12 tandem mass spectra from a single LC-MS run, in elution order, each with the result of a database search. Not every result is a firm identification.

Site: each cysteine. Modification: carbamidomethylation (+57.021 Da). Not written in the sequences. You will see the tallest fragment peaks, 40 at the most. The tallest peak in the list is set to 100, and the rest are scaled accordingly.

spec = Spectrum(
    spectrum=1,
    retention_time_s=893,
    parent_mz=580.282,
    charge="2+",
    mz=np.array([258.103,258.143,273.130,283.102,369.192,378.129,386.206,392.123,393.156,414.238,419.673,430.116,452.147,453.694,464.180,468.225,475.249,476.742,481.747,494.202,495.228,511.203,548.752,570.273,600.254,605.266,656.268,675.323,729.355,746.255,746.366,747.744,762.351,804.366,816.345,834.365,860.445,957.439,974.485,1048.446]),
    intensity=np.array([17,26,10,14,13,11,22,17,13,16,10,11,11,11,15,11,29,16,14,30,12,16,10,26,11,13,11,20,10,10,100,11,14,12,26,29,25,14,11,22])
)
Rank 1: GQDLAEAAQEK
Probability: 0.90
Alternatives: -
Assigned peaks: 746.366: y7, 475.249: y4, 258.143: y2-H2O, 386.206: y3-H2O, 675.323: y6, 283.102: b3-H2O, 957.439: y9-NH3, 974.485: y9, 729.355: y7-NH3

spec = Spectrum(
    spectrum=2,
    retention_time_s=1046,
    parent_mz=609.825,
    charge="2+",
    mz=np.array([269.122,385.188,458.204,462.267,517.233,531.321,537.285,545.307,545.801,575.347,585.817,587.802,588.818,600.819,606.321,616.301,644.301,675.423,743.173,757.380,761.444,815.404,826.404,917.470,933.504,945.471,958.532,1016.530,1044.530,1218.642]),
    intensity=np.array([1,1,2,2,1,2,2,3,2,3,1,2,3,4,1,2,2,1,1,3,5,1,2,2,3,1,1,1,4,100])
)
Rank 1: ERGDSVISTVR
Probability: 0.99
Alternatives: -
Assigned peaks: 1218.642: precursor, 761.444: y7, 600.819: precursor-H2O^2, 1044.530: b10, 575.347: y5, 933.504: y9, 545.307: y10^2, 757.380: b7, 462.267: y4, 917.470: a9, 458.204: b4, 826.404: b8-H2O, 644.301: b6, 269.122: b2-NH3, 945.471: b9

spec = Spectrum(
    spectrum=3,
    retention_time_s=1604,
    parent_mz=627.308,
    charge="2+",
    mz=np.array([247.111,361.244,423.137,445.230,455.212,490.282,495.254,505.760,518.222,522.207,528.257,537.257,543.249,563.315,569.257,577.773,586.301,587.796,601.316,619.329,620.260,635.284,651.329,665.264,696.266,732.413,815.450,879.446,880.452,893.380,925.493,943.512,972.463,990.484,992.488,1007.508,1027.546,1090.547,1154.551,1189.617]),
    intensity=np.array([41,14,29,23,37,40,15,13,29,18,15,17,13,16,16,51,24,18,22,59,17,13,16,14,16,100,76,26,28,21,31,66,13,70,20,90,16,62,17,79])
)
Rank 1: VM(+15.99)QM(+15.99)LEETIK
Probability: 0.99
Alternatives: -
Assigned peaks: 732.413: y6, 1007.508: y8, 815.450: y7-CH4SO, 990.484: y8-NH3, 943.512: y8-CH4SO, 1090.547: y9-CH4SO, 619.329: y5, 577.773: y9^2, 247.111: b2, 490.282: y4, 423.137: internal-M(+15.99)QM(+15.99), 880.452: y7 isotope, 879.446: y7, 601.316: y5-H2O, 893.380: b7, 522.207: b4, 1154.551: y9, 569.257: y9-NH3^2, 495.254: y8-H2O^2, 361.244: y3, 635.284: b5

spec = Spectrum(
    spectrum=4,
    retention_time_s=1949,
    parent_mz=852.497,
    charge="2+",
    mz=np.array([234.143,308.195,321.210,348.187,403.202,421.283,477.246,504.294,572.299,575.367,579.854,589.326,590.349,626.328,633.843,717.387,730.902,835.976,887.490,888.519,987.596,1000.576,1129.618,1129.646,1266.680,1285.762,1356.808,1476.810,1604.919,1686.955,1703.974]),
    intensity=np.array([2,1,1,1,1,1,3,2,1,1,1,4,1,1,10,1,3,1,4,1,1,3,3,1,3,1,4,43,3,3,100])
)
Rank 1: LSFAATLLAVLPSCIK
Probability: 0.90
Alternatives: -
Assigned peaks: 1703.974: precursor, 887.490: y8, 1356.808: y13, 1000.576: y9, 987.596: b10, 1285.762: y12, 717.387: y6, 888.519: b9, 348.187: b3, 403.202: y3-NH3

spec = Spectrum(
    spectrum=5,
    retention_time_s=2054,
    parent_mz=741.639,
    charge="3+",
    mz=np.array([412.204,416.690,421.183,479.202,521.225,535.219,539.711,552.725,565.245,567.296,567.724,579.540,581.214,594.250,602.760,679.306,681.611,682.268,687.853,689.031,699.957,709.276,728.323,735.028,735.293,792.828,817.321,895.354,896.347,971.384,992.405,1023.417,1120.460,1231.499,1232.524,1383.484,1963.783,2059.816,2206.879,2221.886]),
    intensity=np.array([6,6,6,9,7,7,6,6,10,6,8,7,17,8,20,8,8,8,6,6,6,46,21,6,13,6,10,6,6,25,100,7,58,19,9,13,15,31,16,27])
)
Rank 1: YPGCLHGTCGQPWQCNCK
Probability: 0.90
Alternatives: -
Assigned peaks: 992.405: y7, 1120.460: y8, 709.276: y5, 2059.816: y17, 728.323: b6, 1231.499: b11, 581.214: y4, 421.183: y3, 895.354: y6

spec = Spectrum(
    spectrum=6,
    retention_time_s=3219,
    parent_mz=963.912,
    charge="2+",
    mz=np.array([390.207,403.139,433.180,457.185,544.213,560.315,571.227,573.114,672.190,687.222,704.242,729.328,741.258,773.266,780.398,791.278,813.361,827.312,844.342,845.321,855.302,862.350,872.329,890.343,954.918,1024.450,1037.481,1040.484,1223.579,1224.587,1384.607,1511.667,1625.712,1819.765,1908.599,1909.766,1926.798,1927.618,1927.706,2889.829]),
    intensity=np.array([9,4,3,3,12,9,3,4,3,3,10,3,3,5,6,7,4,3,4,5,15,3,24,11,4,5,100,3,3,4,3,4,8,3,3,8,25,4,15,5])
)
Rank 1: DWNQCSVPCGYGIQSR
Probability: 0.99
Alternatives: -
Assigned peaks: 1037.481: y9, 872.329: b7-H2O, 544.213: b4, 890.343: b7, 704.242: b5, 390.207: y3, 560.315: y5, 1625.712: y14, 791.278: b6, 780.398: y7, 773.266: b6-H2O, 1511.667: y13, 403.139: internal-NQC, 813.361: y14^2, 1224.587: y11 isotope, 862.350: a7, 1223.579: y11, 687.222: b5-NH3

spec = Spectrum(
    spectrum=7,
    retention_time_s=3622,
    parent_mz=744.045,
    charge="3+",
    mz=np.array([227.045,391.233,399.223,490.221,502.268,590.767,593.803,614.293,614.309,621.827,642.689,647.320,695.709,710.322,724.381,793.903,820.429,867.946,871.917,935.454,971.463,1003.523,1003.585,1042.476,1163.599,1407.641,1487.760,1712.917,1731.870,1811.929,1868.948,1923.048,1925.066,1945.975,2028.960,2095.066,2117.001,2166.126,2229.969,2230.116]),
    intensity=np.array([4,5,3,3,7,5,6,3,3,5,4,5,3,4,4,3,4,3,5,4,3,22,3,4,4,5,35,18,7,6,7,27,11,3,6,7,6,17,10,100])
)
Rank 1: M(+15.99)CPLPKPMQKPGMIDVPFK
Probability: 0.90
Alternatives: -
Assigned peaks: 2230.116: precursor, 1487.760: y13, 1923.048: y17, 1003.523: y9, 1712.917: y15, 502.268: y9^2, 621.827: y11-NH3^2, 391.233: y3, 1163.599: b10-CH4SO, 971.463: b8, 614.309: b10^2
Apparently also in the isolation window: LSCHFSQAIHLDAYSNPLR (3+), giving 820.429: y7, 935.454: y8, 1731.870: y15, 2028.960: y17

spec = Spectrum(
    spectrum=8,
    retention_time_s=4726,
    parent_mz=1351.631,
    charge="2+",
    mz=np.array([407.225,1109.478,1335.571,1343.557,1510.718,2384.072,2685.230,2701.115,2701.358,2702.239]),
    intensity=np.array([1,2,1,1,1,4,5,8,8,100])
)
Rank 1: SFQVSGDSAETSLTVPDLSENMPYK
Probability: 0.60
Alternatives: another sequence or form (confidence 0.40)
Assigned peaks: 2702.239: precursor, 1109.478: b11, 407.225: y3

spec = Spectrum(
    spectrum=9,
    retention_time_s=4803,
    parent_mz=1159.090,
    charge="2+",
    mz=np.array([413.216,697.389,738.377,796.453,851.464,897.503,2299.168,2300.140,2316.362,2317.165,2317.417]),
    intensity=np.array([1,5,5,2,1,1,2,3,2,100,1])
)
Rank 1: GQGILEVVTYYNELPEVHEK
Probability: 0.90
Alternatives: -
Assigned peaks: 2317.165: precursor, 738.377: y6, 697.389: b7, 796.453: b8, 897.503: b9, 851.464: y7, 413.216: y3

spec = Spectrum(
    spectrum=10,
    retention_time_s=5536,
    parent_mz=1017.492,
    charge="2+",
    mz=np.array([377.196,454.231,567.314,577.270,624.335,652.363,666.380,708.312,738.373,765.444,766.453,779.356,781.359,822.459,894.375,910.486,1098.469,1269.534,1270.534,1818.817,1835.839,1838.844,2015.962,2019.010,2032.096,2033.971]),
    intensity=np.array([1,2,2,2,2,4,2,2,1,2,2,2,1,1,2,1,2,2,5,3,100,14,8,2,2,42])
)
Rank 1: VVPGADLIGNGFDAMAEAMR
Probability: 0.99
Alternatives: -
Assigned peaks: 1835.839: y18, 2033.971: precursor, 652.363: b7, 1818.817: y18-NH3, 1269.534: y12, 567.314: internal-PGADLI, 577.270: y5, 454.231: internal-PGADL, 765.444: b8, 1098.469: y10, 708.312: y6, 779.356: y7, 894.375: y8, 822.459: b9, 377.196: y3

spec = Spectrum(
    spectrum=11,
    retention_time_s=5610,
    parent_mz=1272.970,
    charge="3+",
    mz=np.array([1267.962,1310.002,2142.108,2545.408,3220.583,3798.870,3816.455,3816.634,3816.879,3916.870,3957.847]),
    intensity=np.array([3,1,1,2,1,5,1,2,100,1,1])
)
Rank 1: DLQIQTTQQM(+15.99)QTTAAQITALLQQVQDKEDEIDR
Probability: 0.60
Alternatives: another sequence or form (confidence 0.40)
Assigned peaks: 3816.879: precursor, 2142.108: y18

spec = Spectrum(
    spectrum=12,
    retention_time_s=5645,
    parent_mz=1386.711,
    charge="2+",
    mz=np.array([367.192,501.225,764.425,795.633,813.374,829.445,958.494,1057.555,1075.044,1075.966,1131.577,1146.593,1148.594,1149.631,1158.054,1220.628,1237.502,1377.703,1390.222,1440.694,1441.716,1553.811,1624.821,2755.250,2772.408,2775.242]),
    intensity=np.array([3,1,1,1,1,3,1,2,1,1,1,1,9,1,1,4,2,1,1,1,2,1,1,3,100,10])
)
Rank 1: LLTLCEVEVYGYLAPTGENVALYGK
Probability: 0.90
Alternatives: -
Assigned peaks: 2772.408: precursor, 1148.594: y11, 1220.628: b10, 829.445: b7, 367.192: y3, 1057.555: b9, 958.494: b8, 1377.703: precursor-H2O^2, 1624.821: b14, 1158.054: y21-NH3^2, 764.425: y7, 1553.811: b13, 1131.577: y11-NH3, 1440.694: b12

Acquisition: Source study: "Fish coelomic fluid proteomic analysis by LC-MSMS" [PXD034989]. The digesting enzyme was trypsin. Acquisition was done on timsTOF Pro.